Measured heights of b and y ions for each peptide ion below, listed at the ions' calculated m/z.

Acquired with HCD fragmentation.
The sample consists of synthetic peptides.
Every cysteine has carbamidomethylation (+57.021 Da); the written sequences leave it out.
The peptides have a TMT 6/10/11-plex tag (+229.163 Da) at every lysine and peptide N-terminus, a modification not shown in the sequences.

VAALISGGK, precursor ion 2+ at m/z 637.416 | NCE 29
329.239 63 b_1+
376.276 28 y_1+
400.276 39 b_2+
433.297 68 y_2+
471.313 51 b_3+
490.319 36 y_3+
577.351 100 y_4+
584.397 77 b_4+
690.435 70 y_5+
697.481 68 b_5+
784.513 22 b_6+
803.519 36 y_6+
874.556 36 y_7+
898.556 9 b_8+
945.593 67 y_8+

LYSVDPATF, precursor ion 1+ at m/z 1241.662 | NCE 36
166.086 2 y_1+
267.134 4 y_2+
343.254 59 b_1+
435.224 2 y_4+
506.318 47 b_2+
593.350 70 b_3+
692.418 18 b_4+
807.445 100 b_5+
904.498 5 b_6+
975.535 4 b_7+
1076.583 2 b_8+

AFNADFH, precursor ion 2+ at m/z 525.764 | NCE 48
156.077 100 y_1+
301.207 35 b_1+
303.145 6 y_2+
448.276 21 b_2+
562.319 29 b_3+
633.356 7 b_4+
748.383 20 b_5+

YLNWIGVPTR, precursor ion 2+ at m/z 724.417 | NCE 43
175.119 83 y_1+
276.167 6 y_2+
373.219 59 y_3+
393.234 93 b_1+
472.288 7 y_4+
506.318 43 b_2+
529.309 29 y_5+
620.361 100 b_3+
642.393 19 y_6+
806.440 58 b_4+
828.473 13 y_7+
919.524 15 b_5+
942.516 19 y_8+
976.545 38 b_6+
1055.600 20 y_9+
1075.614 6 b_7+

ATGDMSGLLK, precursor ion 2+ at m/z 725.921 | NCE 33
301.207 39 b_1+
376.276 100 y_1+
402.255 20 b_2+
459.276 9 b_3+
489.360 28 y_2+
574.303 92 b_4+
602.444 10 y_3+
659.465 24 y_4+
705.344 9 b_5+
746.497 22 y_5+
792.376 14 b_6+
849.397 20 b_7+
877.538 59 y_6+
962.481 32 b_8+
1049.586 18 y_8+
1075.566 31 b_9+
1150.634 29 y_9+

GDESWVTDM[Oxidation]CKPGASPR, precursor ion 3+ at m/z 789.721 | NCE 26
175.119 45 y_1+
272.172 44 y_2+
287.192 12 b_1+
359.204 15 y_3+
402.219 56 b_2+
430.241 8 y_4+
471.290 26 y_7++
487.262 5 y_5+
531.261 39 b_3+
551.305 24 y_8++
584.315 94 y_6+
618.293 61 b_4+
624.823 33 y_9++
804.373 77 b_5+
875.434 11 y_13++
892.423 14 b_11++
903.441 42 b_6+
941.573 11 y_7+
1004.489 15 b_7+
1097.021 6 b_16++
1119.516 100 b_8+
1464.714 8 y_11+

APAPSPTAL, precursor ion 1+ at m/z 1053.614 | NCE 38
203.139 4 y_2+
301.207 100 b_1+
304.187 5 y_3+
398.260 34 b_2+
401.239 58 y_4+
469.297 58 b_3+
488.271 7 y_5+
566.350 2 b_4+
585.324 17 y_6+
653.382 12 b_5+
656.361 3 y_7+
753.414 6 y_8+
851.482 3 b_7+
922.520 2 b_8+

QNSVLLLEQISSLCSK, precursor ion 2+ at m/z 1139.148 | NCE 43
358.229 50 b_1+
376.276 37 y_1+
463.308 34 y_2+
472.272 46 b_2+
559.304 100 b_3+
623.338 33 y_3+
658.372 98 b_4+
736.422 14 y_4+
771.456 85 b_5+
823.455 17 y_5+
884.540 45 b_6+
910.487 23 y_6+
997.624 12 b_7+
1023.571 9 y_7+
1126.667 10 b_8+
1280.672 3 y_9+

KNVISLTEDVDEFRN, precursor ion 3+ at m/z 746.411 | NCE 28
351.239 5 b_2++
400.773 48 b_3++
436.230 38 y_3+
457.315 74 b_4++
500.831 31 b_5++
557.373 45 b_6++
565.273 45 y_4+
607.897 39 b_7++
672.419 39 b_8++
680.300 11 y_5+
729.932 100 b_9++
779.368 25 y_6+
779.466 13 b_10++
800.539 7 b_3+
836.980 80 b_11++
894.395 12 y_7+
901.501 42 b_12++
1023.438 15 y_8+
1124.485 17 y_9+
1237.570 9 y_10+
1324.602 20 y_11+
1437.686 9 y_12+

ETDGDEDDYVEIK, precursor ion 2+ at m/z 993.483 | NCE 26
359.213 26 b_1+
376.276 61 y_1+
460.260 9 b_2+
489.360 41 y_2+
575.287 100 b_3+
618.402 31 y_3+
632.309 4 b_4+
717.471 11 y_4+
747.336 48 b_5+
876.378 10 b_6+
880.534 54 y_5+
991.405 33 b_7+
995.561 29 y_6+
1106.432 54 b_8+
1110.588 9 y_7+
1239.631 29 y_8+
1269.496 13 b_9+
1354.658 2 y_9+
1368.564 15 b_10+
1411.679 46 y_10+
1497.607 22 b_11+
1526.706 5 y_11+
1610.691 13 b_12+
1627.754 8 y_12+

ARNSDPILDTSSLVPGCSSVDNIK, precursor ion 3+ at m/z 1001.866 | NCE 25
387.209 12 b_5++
603.403 6 y_3+
606.333 12 b_9++
653.337 47 y_10++
743.889 12 b_12++
773.410 12 b_5+
800.431 29 b_13++
849.965 100 b_14++
1305.667 65 y_10+
1698.922 6 b_14+